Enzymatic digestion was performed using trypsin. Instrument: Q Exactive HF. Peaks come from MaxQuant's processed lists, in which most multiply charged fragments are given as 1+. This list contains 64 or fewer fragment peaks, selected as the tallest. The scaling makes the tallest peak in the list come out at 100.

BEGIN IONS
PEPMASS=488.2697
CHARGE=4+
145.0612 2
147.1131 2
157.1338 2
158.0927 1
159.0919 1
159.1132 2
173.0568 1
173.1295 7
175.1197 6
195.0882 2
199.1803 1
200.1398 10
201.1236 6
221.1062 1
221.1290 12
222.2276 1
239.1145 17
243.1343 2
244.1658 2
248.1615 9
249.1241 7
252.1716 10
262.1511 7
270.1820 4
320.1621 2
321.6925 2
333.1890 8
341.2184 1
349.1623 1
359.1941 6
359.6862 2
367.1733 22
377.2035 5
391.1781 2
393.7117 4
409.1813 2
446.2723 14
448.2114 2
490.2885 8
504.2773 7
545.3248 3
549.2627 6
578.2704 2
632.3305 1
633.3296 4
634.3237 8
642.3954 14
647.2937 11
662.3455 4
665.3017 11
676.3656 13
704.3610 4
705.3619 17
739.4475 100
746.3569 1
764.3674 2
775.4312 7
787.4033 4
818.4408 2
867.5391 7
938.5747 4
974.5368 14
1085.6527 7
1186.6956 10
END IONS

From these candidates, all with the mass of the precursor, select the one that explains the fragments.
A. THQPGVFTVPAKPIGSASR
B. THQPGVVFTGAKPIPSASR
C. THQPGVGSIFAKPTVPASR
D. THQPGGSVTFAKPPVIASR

Choice D (THQPGGSVTFAKPPVIASR). Matches among the b and y ions: 5 for A, 5 for B, 7 for C and 15 for D.

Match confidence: 0.99
Peaks accounted for: 175.1197 y1; 262.1511 y2; 333.1890 y3; 446.2723 y4; 642.3954 y6; 739.4475 y7; 867.5391 y8; 938.5747 y9; 1085.6527 y10; 1186.6956 y11; 239.1145 b2; 367.1733 b3; 578.2704 b6; 665.3017 b7; 764.3674 b8; 158.0927 y1-NH3; 221.1062 b2-H2O; 349.1623 b3-H2O; 647.2937 b7-H2O; 746.3569 b8-H2O; 145.0612 internal GS; 173.1295 internal VT-CO; 200.1398 internal AK; 201.1236 internal VT; 221.1290 internal TF-CO; 249.1241 internal TF; 320.1621 internal TFA